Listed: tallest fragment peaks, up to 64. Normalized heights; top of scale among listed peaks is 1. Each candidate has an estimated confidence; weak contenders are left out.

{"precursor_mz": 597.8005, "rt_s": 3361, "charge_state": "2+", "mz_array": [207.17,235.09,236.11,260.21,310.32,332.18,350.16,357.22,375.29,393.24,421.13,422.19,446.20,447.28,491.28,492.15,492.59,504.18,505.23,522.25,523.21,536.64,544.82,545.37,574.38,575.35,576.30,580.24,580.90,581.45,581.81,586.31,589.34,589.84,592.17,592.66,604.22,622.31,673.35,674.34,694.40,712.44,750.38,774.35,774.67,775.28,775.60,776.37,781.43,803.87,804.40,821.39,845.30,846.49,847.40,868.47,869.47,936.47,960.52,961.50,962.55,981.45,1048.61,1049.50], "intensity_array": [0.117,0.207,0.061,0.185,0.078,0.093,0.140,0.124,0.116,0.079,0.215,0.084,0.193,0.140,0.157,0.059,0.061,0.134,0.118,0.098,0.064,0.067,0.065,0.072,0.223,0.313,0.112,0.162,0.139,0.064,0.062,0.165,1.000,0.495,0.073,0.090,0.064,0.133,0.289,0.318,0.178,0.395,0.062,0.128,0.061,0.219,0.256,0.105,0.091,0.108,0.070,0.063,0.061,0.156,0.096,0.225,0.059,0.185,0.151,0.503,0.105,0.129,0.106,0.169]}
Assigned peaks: 260.21 is y2, 375.29 is y3, 446.20 is y4, 574.38 is y5, 673.35 is y6, 774.35 is y7, 960.52 is y9, 235.09 is b2, 350.16 is b3, 421.13 is b4, 522.25 is b5, 1048.61 is b10, 357.22 is y3-H2O, 332.18 is b3-H2O, 504.18 is b5-H2O, 604.22 is b6-NH3, 207.17 is a2, 393.24 is a4, 422.19 is b4 iso1
Shortlist: {"FSDATVQADIK": "99%"}
Molecular formula: C52H83N13O19
Theoretical neutral mass: 1193.5928 Da
Cleavages seen: 9 of 10
Source protein: Uncharacterized protein (AB1Y20_001834, A0AB34K8Y4)
Location: 157-167
Protein's organism: Prymnesium parvum

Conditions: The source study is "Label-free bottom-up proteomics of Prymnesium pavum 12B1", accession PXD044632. The sample material stems from Prymnesium parvum. Conditions of this sample: strain: 12B1; material: lyophilized cell pellet; extract: tryptic peptides (urea/SDS lysate). The protease used was trypsin. Precursors were fragmented using CID; instrument: Orbitrap Fusion. Expect fragment mass errors of up to 0.5 m/z.